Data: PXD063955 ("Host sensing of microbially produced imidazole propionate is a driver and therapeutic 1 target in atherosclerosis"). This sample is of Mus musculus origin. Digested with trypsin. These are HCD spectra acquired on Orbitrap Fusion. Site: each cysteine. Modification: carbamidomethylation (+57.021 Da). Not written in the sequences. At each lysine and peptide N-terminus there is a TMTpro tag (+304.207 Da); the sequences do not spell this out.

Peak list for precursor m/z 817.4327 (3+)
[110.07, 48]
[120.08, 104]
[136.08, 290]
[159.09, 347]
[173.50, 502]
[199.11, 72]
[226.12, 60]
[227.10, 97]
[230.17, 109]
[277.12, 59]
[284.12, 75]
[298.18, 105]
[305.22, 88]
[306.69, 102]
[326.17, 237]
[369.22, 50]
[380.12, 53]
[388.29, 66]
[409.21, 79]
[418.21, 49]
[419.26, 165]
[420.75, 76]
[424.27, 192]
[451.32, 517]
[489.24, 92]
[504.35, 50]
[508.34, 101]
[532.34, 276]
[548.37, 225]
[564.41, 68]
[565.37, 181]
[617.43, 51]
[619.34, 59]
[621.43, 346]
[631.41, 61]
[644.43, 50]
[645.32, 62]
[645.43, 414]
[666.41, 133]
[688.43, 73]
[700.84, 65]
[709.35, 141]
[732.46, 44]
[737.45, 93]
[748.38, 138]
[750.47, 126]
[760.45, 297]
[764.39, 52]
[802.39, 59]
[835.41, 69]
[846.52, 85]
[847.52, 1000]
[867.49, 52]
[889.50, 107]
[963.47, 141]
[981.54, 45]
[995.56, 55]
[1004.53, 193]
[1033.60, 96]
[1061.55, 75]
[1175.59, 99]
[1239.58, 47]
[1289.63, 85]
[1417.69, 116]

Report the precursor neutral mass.
M = (m/z − 1.00728) × 3 = 2449.276 Da.

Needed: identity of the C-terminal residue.
It is lysine (K).

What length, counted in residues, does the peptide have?
Residues: 16.

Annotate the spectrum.
451.32 is y1, 564.41 is y2, 621.43 is y3, 750.47 is y4, 847.52 is y5, 424.27 is y5++, 1033.60 is y6, 419.26 is b1, 532.34 is b2, 645.43 is b3, 760.45 is b4, 889.50 is b5, 1004.53 is b6, 1061.55 is b7, 1175.59 is b8, 1289.63 is b9, 1417.69 is b10, 732.46 is y4-H2O, 504.35 is a2, 617.43 is a3, 199.11 is int PE-CO, 227.10 is int PE, 284.12 is int PEG, 159.09 is Imm-W, 305.22 is whole tag

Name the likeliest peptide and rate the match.
1. NLIDEDGNNQWPEGLK (near certain)

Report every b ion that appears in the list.
b1, b2, b3, b4, b5, b6, b7, b8, b9 and b10.

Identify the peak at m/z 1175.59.
You are looking at b8 at m/z 1175.59, which corresponds to the first 8 residues (NLIDEDGN), charge 1+.

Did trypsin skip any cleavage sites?
There are none.